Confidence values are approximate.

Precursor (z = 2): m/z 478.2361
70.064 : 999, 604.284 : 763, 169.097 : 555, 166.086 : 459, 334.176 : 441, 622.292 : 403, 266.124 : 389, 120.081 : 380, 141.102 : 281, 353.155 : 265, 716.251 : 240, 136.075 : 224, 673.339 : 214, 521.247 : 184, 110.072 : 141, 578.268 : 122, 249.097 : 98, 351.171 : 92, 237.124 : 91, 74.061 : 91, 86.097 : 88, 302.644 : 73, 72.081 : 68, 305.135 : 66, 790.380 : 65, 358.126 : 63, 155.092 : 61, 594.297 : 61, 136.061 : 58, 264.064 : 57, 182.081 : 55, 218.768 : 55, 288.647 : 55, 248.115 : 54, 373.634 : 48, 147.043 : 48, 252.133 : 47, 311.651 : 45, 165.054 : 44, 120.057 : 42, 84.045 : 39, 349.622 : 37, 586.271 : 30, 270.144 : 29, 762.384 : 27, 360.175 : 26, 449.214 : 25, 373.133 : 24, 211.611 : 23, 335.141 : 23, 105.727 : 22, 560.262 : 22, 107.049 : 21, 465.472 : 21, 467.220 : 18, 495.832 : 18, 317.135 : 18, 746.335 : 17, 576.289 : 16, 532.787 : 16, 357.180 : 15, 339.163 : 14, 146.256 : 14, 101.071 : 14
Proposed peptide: HQSPATPAF (0.99)
Modifications: none
Theoretical neutral mass: 954.4559 Da
Error: +1.8 ppm
Explained intensity: 76%
Bonds covered: 6 of 8
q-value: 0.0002
Protein match: Gem-associated protein 5 (GEMIN5, Q8TEQ6)
Taxon: Homo sapiens
Neutral mass: 954.458 Da
Stretches of unproven order: H1-Q2, P4-A5
Annotation: imm(P) at 70.064, b6-H2O at 604.284, internal PA at 169.097, y1 at 166.086, y3 at 334.176, b6 at 622.292, b2 at 266.124, imm(F) at 120.081, internal PA-CO at 141.102, b3 at 353.155, b5 at 521.247, imm(H) at 110.072, b2-NH3 at 249.097, b7-H2O^2 at 351.171, y2 at 237.124, imm(T) at 74.061, b6-H2O^2 at 302.644, b8 at 790.380, a6 at 594.297, b2-H2O at 248.115, internal PAT-H2O at 252.133, b6^2 at 311.651, imm(Q-NH3) at 84.045, internal PAT at 270.144, a8 at 762.384, b7^2 at 360.175, b3-H2O at 335.141, imm(Q) at 101.071

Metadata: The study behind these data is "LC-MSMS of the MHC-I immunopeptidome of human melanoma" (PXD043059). The material is from Homo sapiens. Experimental condition: extract: MHC class I immunoprecipitated peptides. The peptides went into the measurement without being digested by a protease. MS/MS acquired on orbitrap.